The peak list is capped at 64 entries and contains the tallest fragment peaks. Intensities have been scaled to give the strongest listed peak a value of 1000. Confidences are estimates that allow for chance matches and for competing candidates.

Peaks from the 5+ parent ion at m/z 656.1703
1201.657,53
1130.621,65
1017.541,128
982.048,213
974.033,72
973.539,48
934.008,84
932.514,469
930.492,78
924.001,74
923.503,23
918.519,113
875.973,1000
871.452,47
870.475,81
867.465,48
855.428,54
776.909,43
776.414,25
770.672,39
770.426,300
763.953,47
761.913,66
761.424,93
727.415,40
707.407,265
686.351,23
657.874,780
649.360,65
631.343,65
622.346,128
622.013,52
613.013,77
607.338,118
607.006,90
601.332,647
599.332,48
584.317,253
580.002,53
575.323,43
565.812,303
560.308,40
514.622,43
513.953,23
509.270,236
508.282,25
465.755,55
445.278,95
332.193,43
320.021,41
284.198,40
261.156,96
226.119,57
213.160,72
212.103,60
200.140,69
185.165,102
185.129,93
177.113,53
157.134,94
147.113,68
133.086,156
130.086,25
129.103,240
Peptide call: AKNWVKELQRQASPNIVIALSGNKADLANK
Reliability: 99%
Theoretical neutral mass: 3275.8102 Da
Precursor error: +1.5 ppm
Share of listed intensity explained: 82%
Backbone bonds with an ion: 16 of 29
Protein match: Ras-related protein Rab-5A (RAB5A, P20339)
Residues: 111-140
Organism: Homo sapiens
Neutral mass: 3275.815 Da
Ions assigned: 875.973 [b15++] | 657.874 [y13++] | 601.332 [y12++] | 932.514 [b16++] | 565.812 [y11++] | 770.426 [b13++] | 707.407 [y14++] | 584.317 [b15+++] | 129.103 [y1-H2O] | 509.270 [y10++] | 982.048 [b17++] | 1017.541 [y10] | 185.165 [IV-CO internal] | 261.156 [y2] | 445.278 [y4] | 157.134 [IA-CO internal] | 185.129 [IA internal] | 761.424 [b13-H2O++] | 924.001 [b16-NH3++] | 213.160 [IV internal] | 974.033 [b17-NH3++ isotope] | 200.140 [b2] | 147.113 [y1] | 761.913 [b13-NH3++] | 631.343 [y6] | 1130.621 [y11] | 649.360 [y13-NH3++] | 212.103 [PN internal] | 465.755 [y9++] | 580.002 [y17+++] | 1201.657 [y12] | 622.013 [b16+++] | 973.539 [b17-NH3++] | 867.465 [b15-NH3++] | 599.332 [b5] | 763.953 [y15++] | 332.193 [y3] | 284.198 [VIA internal] | 560.308 [y5] | 130.086 [y1-NH3] | 513.953 [b13+++] | 923.503 [b16-H2O++]

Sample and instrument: Organism of origin: Homo sapiens. For digestion, trypsin was used. The experiment used HCD for fragmentation.